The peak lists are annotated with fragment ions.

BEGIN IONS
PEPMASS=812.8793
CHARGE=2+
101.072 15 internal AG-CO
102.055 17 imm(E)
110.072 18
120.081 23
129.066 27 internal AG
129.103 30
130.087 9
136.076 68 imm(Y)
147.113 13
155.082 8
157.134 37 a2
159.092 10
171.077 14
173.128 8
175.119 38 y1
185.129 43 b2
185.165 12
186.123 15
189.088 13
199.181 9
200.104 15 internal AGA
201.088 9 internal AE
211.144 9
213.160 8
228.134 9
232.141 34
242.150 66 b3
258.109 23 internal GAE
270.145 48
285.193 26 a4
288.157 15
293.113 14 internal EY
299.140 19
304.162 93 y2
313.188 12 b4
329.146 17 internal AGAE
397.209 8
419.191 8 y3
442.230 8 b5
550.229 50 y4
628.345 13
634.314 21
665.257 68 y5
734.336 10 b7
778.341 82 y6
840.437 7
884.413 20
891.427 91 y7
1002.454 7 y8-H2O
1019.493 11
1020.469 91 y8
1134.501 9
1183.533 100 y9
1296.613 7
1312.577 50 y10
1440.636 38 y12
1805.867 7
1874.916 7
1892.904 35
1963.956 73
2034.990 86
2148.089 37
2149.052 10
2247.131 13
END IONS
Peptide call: LAGAEYELIDMDER
Conf.: 99%
Runners-up: -
PTMs: none
Chemical formula: C69H109N17O26S
Monoisotopic mass: 1623.7450 Da
Precursor mass error: -0.6 ppm
Intensity explained: 62%
Backbone bonds with an ion: 12 of 13
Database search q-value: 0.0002
Residues the ladder does not order: L1-A2

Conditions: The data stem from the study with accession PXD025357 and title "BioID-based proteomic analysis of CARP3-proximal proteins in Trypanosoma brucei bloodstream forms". The specimen is from Trypanosoma brucei. The sample: material: cells; time: bloodstream form. Proteolysis was carried out with trypsin. The data come from Q Exactive. Peaks come from MaxQuant's processed lists, in which most multiply charged fragments are given as 1+.